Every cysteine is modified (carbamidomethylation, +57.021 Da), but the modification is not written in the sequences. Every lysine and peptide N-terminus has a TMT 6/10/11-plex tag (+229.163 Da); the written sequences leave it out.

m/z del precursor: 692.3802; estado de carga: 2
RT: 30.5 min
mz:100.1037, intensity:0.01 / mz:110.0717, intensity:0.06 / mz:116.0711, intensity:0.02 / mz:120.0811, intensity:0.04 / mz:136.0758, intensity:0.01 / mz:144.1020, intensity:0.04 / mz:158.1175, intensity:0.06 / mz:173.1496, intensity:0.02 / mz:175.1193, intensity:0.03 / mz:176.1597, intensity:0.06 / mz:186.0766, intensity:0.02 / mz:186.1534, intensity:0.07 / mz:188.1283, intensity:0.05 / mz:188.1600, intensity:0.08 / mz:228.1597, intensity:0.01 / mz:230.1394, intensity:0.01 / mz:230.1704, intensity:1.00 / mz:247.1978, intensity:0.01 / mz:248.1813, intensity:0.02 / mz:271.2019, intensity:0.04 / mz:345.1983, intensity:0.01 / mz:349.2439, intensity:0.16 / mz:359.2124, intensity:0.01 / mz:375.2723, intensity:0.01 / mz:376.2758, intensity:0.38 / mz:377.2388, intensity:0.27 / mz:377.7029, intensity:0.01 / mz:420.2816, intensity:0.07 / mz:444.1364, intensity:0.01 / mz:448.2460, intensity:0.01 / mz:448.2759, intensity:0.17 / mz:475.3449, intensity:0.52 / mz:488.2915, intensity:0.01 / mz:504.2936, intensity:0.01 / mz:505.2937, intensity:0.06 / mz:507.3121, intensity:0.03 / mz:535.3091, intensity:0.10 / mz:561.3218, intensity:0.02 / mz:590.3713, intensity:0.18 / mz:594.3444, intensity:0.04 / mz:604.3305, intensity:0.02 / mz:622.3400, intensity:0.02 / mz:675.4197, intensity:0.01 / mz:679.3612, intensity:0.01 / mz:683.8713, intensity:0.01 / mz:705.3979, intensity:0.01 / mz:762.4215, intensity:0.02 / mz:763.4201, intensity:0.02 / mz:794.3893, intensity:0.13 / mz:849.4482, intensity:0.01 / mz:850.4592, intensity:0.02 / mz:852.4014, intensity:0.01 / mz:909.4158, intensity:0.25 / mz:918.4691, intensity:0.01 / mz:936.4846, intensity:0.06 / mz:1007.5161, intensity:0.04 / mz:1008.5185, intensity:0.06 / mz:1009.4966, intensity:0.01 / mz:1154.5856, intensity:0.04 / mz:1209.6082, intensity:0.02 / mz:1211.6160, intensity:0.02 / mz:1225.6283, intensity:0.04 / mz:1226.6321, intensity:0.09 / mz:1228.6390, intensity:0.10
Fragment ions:
120.0811  imm F
230.1704  tag ion
349.2439  a1
376.2758  y1
377.2388  b1
420.2816  a2
448.2759  b2
475.3449  y2
507.3121  a3
535.3091  b3
590.3713  y3
594.3444  a4
604.3305  b4-H2O
622.3400  b4
679.3612  b5
683.8713  precursor-NH3²⁺
705.3979  y4
762.4215  y5
794.3893  b6
849.4482  y6
850.4592  y6 iso1
909.4158  b7
918.4691  y7-H2O
936.4846  y7
1007.5161  y8
Shortlist: {"FASSGDDVK": "high"}
Molecular formula: C55[13C]8H100N12[15N]2O20
Calculated monoisotopic mass: 1382.7447 Da
Precursor error: +0.8 ppm
Matched intensity: 75%
Source protein: Protein NEDD1 (Nedd1, P33215)
Position in protein: 7-15
Species: Mus musculus
Residues whose order the peaks leave open: none

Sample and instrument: The origin of the sample is Mus musculus. Experimental condition: strain: C57BL/6 background; material: tibialis anterior muscle; health: mixed: healthy and Duchenne muscular dystrophy models; time: 80 weeks of age; multiplexed genotypes: wild type, mdx, mdx52 (3 mice each); fraction: IEF fraction 31. The peptides result from digestion with trypsin. Fragment spectra were generated by HCD and measured on Q Exactive.